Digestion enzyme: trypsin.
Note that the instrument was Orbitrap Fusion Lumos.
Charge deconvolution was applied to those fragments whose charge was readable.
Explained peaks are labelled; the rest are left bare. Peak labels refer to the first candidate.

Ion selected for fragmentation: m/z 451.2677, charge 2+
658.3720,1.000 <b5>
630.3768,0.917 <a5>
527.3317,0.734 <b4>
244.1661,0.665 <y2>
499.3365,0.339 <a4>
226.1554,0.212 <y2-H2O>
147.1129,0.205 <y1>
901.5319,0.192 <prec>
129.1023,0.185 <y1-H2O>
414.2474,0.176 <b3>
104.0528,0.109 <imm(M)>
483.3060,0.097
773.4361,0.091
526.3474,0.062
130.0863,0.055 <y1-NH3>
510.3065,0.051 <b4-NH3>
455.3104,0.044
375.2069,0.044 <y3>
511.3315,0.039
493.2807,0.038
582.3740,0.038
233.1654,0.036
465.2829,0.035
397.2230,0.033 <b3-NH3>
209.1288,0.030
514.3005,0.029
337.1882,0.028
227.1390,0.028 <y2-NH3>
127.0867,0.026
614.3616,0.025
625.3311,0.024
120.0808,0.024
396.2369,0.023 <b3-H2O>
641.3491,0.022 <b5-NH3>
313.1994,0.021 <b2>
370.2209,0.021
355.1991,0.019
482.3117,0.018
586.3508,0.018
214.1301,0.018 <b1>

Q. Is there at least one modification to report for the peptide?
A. Yes; carbamidomethylation on the N-terminus.

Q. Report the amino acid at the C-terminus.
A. Lysine (K).

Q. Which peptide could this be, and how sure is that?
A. (cam)-RVTIMPK, fairly high, 90%

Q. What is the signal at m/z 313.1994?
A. m/z 313.1994 represents b2, namely the first 2 residues (RV), charge 1+.